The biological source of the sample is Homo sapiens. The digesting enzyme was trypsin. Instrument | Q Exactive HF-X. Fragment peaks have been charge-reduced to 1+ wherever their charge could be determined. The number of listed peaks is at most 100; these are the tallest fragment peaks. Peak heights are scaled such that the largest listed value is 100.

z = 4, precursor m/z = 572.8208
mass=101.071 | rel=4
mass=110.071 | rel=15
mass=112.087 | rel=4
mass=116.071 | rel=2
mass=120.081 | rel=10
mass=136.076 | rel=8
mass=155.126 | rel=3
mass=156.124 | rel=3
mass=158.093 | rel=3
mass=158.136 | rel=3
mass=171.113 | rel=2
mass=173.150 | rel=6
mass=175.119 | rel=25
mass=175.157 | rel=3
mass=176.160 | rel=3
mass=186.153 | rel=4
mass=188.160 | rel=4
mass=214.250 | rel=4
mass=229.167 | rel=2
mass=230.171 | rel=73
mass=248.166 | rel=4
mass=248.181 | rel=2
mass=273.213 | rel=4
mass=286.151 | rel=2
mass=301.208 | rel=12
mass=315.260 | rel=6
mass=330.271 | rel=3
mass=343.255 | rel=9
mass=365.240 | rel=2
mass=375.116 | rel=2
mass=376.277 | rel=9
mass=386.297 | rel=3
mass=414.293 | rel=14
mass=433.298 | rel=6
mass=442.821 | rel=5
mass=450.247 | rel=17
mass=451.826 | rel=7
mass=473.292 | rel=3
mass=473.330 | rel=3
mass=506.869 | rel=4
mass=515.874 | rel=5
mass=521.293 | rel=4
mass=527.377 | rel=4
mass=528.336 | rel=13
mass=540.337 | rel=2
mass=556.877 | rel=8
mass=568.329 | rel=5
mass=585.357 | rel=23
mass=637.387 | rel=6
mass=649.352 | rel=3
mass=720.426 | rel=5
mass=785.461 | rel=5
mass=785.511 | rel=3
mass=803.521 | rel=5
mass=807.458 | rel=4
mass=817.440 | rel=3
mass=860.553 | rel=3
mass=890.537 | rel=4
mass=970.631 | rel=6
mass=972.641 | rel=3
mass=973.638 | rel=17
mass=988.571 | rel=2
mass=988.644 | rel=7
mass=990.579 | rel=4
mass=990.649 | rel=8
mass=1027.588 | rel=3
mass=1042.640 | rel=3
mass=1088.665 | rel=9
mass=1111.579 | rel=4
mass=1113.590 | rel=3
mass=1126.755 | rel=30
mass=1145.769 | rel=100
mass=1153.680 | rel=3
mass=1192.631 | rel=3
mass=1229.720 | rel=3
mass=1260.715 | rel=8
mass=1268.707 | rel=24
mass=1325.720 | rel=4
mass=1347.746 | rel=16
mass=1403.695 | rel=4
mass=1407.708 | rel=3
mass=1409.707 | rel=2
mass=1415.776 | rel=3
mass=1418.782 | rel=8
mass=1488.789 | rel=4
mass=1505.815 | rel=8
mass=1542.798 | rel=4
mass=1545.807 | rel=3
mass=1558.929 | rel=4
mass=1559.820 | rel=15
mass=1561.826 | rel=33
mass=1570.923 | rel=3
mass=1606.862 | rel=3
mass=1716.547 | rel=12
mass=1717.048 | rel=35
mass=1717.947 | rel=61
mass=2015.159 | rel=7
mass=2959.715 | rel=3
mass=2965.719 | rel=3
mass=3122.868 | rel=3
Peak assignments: 175.12 is y1 +R, 860.55 is y5, 973.64 is y6 +I, 1088.67 is y7 +D, 1260.72 is y9 +GD, 1347.75 is y10 +S, 1418.78 is y11 +A, 1505.82 is y12 +S, 1606.86 is y13 +T, 301.21 is b1 +(tmt)-A, 414.29 is b2 +I, 528.34 is b3 +N, 585.36 is b4 +G, 158.09 is y1-NH3, 286.15 is y2-NH3, 1488.79 is y12-NH3, 273.21 is a1, 386.30 is a2, 375.12 is SGDD internal, 101.07 is imm(Q), 112.09 is imm(R-NH3), 230.17 is intact tag
Peptide candidates:
#1 (tmt)-AINGPTSASGDDISK(tmt)LQR - very strong, 99%
Mods: a TMT 6/10/11-plex tag on the N-terminus and a TMT 6/10/11-plex tag on K15; Chemical formula: C91[13C]8H168N26[15N]2O33; Calculated monoisotopic mass: 2287.2538 Da; Explained intensity: 29%; Bonds covered: 13 of 17; Observed mass: 2287.254 Da; Residues the ladder does not order: G10-D11, S14-Q17